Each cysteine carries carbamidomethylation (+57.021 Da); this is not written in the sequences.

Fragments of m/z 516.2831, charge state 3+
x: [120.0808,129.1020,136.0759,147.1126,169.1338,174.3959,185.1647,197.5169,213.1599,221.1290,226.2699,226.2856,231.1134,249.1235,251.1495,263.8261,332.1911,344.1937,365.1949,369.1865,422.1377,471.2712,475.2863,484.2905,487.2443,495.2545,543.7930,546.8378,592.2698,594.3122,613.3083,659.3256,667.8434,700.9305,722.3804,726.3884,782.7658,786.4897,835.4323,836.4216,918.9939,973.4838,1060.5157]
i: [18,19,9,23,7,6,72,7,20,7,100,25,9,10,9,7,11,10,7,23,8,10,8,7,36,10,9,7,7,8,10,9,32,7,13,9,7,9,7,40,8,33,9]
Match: VIFTIHNLNYGQK
Posterior probability: 99%
Mods: none
Molecular formula: C72H111N19O19
Backbone bonds with an ion: 9 of 12
Order taken from the database: V1-I2, L8-N9, G11-Q12
Explained peaks: 120.0808 [imm(F)] | 129.1020 [y1-H2O] | 136.0759 [imm(Y)] | 147.1126 [y1] | 185.1647 [a2] | 213.1599 [b2] | 221.1290 [internal FT-CO] | 231.1134 [internal FT-H2O] | 249.1235 [internal FT] | 251.1495 [internal IH] | 332.1911 [y3] | 365.1949 [internal IHN] | 475.2863 [internal IFTI] | 487.2443 [y8(2+)] | 495.2545 [y4] | 543.7930 [y9(2+)] | 592.2698 [y5-NH3] | 594.3122 [y10(2+)] | 659.3256 [y11-NH3(2+)] | 667.8434 [y11(2+)] | 722.3804 [y6] | 836.4216 [y7] | 973.4838 [y8]

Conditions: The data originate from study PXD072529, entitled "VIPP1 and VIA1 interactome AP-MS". The study covers Synechocystis sp. PCC 6803 and Chlamydomonas reinhardtii. The sample: extract: co-immunoprecipitation eluate, in-gel trypsin digest. Peptides were generated by digestion with trypsin. Precursor fragmentation: HCD.